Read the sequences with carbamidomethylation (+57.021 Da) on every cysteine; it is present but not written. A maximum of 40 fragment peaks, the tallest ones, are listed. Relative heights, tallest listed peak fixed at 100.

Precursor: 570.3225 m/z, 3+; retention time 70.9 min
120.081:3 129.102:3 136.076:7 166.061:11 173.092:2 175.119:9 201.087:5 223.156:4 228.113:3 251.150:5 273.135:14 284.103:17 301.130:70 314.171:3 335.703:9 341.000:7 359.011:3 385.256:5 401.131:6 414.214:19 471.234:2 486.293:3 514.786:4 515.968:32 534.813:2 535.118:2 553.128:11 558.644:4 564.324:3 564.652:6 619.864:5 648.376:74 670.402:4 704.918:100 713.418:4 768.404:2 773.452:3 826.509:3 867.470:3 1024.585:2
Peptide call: YHIGVAAIVDREPIR
Assignment confidence: 0.99
Alternative assignments: nothing close
Modified residues: none
Monoisotopic mass: 1707.9420 Da
Intensity explained: 80%
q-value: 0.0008
Precursor neutral mass: 1707.946 Da
Stretches of unproven order: V5-A6, A7-D10, R11-E12, P13-I14
Peak identities: 136.076 is immonium Y, 175.119 is y1+, 223.156 is internal HI-CO, 251.150 is internal HI, 273.135 is a2+, 301.130 is b2+, 335.703 is y5++, 385.256 is y3+, 414.214 is b3+, 471.234 is b4+, 515.968 is y14+++, 534.813 is y9++, 564.324 is parent-H2O+++, 564.652 is parent-NH3+++, 619.864 is y11++, 648.376 is y12++, 670.402 is y5+, 704.918 is y13++, 768.404 is y6-NH3+, 773.452 is y14++, 867.470 is y7-NH3+

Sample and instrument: The study covers Caenorhabditis briggsae and Pristionchus pacificus. The study tests whether the nematode GTSF-1 binds the RNA-dependent RNA polymerase RRF-3, rather than PIWI, across nematode species, and maps the binding domain. Immunoprecipitation with mass spectrometry of GTSF-1 from gravid adult lysates of C. briggsae and P. pacificus was compared with rabbit IgG control pull-downs or gtsf-1 deletion animals, with 4 biological replicates. Recorded for this sample: material: whole animals (gravid adults); genotype: wild type; treatment: IgG control (rabbit IgG); time: adult; extract: immunoprecipitation. The proteins were cleaved with trypsin. The peptide ions were fragmented by HCD; the mass spectrometer was Q Exactive Plus.